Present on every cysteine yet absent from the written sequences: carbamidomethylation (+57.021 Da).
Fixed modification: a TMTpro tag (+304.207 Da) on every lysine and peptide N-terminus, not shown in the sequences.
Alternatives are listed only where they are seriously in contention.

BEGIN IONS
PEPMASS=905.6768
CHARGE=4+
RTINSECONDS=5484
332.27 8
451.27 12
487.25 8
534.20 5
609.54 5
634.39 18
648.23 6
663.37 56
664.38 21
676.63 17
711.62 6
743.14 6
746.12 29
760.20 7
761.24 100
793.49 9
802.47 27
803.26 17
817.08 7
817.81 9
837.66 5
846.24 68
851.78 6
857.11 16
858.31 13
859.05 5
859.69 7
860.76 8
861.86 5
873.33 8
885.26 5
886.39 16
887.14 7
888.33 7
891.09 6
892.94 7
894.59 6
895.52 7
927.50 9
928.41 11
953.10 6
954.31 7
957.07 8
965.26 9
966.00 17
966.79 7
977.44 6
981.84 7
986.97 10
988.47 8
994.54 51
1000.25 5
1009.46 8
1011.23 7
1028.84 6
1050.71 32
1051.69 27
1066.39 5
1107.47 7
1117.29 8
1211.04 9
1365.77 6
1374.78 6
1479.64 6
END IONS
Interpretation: AEEPEQEEEDLYYGLPDS[Phospho]PGNPLPDK
Confidence: almost certain
Precursor error: -0.2 ppm
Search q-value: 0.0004
Source protein: Barttin (Bsnd, Q8VIM4)
Location: 272-297
Residues the ladder does not order: A1-E3, P4-Q6, E7-D10, P16-N21, P22-L23, P24-D25
Ions assigned: 332.27 y3++ | 451.27 y1 | 487.25 b2-H2O | 634.39 b3 | 663.37 y3 | 664.38 y3 M+1 | 746.12 b10++ | 761.24 y11++ | 802.47 b11++ | 817.81 y12++ | 846.24 y13++ | 873.33 y5 | 927.50 y14++ | 965.26 b13++ | 988.47 b6 | 1050.71 b15++

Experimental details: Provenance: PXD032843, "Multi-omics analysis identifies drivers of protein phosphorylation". The biological source of the sample is Mus musculus. Recorded for this sample: strain: Collaborative Cross strains (mixed in multiplex); material: kidney; treatment: fasted 6 hours; extract: Fe-NTA phosphopeptide enrichment; multiplexed samples: male and female mice of 58 Collaborative Cross strains plus pooled reference. Digestion protease: trypsin. Fragmentation | CID. Low-resolution MS/MS; allow 0.5 m/z on fragment masses.